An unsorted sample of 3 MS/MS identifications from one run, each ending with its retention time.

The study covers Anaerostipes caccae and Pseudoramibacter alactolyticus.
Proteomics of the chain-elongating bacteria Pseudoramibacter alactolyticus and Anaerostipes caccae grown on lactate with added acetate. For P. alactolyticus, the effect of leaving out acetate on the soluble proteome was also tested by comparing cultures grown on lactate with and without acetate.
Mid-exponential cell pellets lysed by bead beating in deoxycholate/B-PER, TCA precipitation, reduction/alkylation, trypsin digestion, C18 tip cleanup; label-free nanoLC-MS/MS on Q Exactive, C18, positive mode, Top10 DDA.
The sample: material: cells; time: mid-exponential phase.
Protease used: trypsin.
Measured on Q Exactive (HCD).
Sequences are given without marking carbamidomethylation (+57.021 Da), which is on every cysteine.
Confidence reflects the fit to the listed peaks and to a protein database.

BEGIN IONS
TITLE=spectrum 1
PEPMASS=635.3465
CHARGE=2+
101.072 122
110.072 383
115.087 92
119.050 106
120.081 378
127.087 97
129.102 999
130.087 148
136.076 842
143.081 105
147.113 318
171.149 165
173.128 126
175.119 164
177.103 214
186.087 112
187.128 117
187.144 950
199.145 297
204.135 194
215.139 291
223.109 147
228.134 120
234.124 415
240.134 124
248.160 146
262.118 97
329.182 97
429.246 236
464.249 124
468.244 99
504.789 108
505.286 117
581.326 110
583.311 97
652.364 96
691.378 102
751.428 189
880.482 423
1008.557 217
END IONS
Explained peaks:
y1 +K 147.113
y2 +T 248.160
y4 +GY 468.244
y5 +L 581.326
y6 +A 652.364
y7 +V 751.428
y8 +E 880.482
y9^2 +K 504.789
b2 +NF 262.118
y1-H2O 129.102
y1-NH3 130.087
a2 234.124
imm F 120.081
imm Y 136.076
y9^2 M+1 505.286
Proposed peptides:
1. NFKEVALGYTK: near certain, 99%
Elution time: 24.1 minutes

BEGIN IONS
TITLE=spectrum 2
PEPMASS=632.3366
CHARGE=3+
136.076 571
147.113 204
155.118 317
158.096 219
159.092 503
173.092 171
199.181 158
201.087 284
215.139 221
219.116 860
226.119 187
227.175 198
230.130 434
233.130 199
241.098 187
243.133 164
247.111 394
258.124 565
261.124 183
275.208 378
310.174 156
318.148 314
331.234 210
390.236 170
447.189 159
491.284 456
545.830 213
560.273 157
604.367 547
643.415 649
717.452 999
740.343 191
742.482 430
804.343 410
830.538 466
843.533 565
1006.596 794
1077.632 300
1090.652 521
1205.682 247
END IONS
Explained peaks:
y1 +K 147.113
y2 +K 275.208
y3 +D 390.236
y4 +T 491.284
y5 +I 604.367
y6 +L 717.452
y7 +I 830.538
y9 +PY 1090.652
y9^2 545.830
y10 +D 1205.682
b2 +M[+15.9949]V 247.111
b3 +A 318.148
b4 +E 447.189
b5 +L 560.273
b7 +ED 804.343
b7-CH4SO 740.343
a2 219.116
int. AE-CO 173.092
int. IL-CO 199.181
int. AE 201.087
int. IT 215.139
int. IL 227.175
int. PY-CO 233.130
int. EL 243.133
int. PY 261.124
imm Y 136.076
Proposed peptides:
1. M[+15.9949]VAELEDPYILITDKK with an M+1 precursor: very likely, 90%
Likely also present: WAYTVGAAIAIK [z=2] - b2 258.124, y3 331.234, y7 643.415, y8 742.482, y9 843.533, y10 1006.596, y11 1077.632
Elution time: 44.2 minutes

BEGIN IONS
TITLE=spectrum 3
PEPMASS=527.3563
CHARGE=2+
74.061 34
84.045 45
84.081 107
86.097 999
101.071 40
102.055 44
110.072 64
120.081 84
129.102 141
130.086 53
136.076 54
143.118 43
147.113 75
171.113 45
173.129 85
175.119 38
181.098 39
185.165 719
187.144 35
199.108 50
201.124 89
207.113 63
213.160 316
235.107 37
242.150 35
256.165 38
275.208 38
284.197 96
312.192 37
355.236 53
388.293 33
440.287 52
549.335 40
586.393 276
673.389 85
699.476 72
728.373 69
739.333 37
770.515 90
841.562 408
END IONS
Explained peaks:
y1 +K 147.113
y2 +K 275.208
y3 +L 388.293
y5 +PT 586.393
y6 +L 699.476
y7 +A 770.515
b2 +LV 213.160
b3 +A 284.197
b4 +A 355.236
y1-H2O 129.102
y1-NH3 130.086
a2 185.165
int. VA-CO 143.118
int. VA 171.113
int. PT-H2O 181.098
int. PT 199.108
int. VAA 242.150
int. AAL 256.165
int. LPT 312.192
int. PTLK 440.287
imm T 74.061
imm K-NH3 84.081
imm L/I 86.097
Proposed peptides:
1. LVAALPTLKK: near certain, 99%
Elution time: 26.1 minutes